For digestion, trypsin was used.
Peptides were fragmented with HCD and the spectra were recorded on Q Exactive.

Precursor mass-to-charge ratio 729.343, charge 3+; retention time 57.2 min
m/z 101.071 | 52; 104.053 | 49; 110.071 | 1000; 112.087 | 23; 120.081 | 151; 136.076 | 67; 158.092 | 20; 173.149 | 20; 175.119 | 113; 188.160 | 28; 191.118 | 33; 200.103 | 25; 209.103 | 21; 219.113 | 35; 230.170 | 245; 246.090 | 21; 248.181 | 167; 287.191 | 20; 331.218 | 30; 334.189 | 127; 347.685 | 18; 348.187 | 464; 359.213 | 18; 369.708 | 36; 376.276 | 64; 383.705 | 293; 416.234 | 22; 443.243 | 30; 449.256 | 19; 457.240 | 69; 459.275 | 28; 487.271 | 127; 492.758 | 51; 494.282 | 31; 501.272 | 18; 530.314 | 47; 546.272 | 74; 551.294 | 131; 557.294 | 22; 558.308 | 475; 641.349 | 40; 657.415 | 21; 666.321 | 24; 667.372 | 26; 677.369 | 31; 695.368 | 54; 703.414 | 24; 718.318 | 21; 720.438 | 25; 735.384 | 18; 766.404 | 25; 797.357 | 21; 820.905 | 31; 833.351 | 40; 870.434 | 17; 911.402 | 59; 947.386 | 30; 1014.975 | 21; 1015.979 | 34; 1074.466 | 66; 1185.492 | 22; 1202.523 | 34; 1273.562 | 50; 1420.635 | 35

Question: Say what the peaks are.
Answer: 175.119 y_1 +R, 551.294 y_4 +QFT, 666.321 y_5 +D, 797.357 y_6 +M, 911.402 y_7 +N, 1074.466 y_8 +Y, 1202.523 y_9 +Q, 1273.562 y_10 +A, 1420.635 y_11 +F, 359.213 b_1 +[TMT6plex]-E, 416.234 b_2 +G, 487.271 b_3 +A, 558.308 b_4 +A, 695.368 b_5 +H, 348.187 b_5++, 766.404 b_6 +A, 383.705 b_6++, 457.240 b_7++ +F, 492.758 b_8++ +A, 158.092 y_1-NH3, 1185.492 y_9-NH3, 331.218 a_1, 459.275 a_3, 530.314 a_4, 667.372 a_5, 191.118 int(AF-CO), 200.103 int(AQ), 209.103 int(AH), 219.113 int(AF), 246.090 int(NM), 101.071 Q immonium, 104.053 M immonium, 110.071 H immonium, 112.087 R-NH3 immonium, 120.081 F immonium, 136.076 Y immonium, 230.170 tag ion

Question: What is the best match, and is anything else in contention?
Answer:
1. [TMT6plex]-EGAAHAFAQYNMDQFTR | 0.99

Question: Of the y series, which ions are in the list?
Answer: y1, y4, y5, y6, y7, y8, y9, y10 and y11.

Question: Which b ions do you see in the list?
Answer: b1, b2, b3, b4, b5, b6, b7 and b8.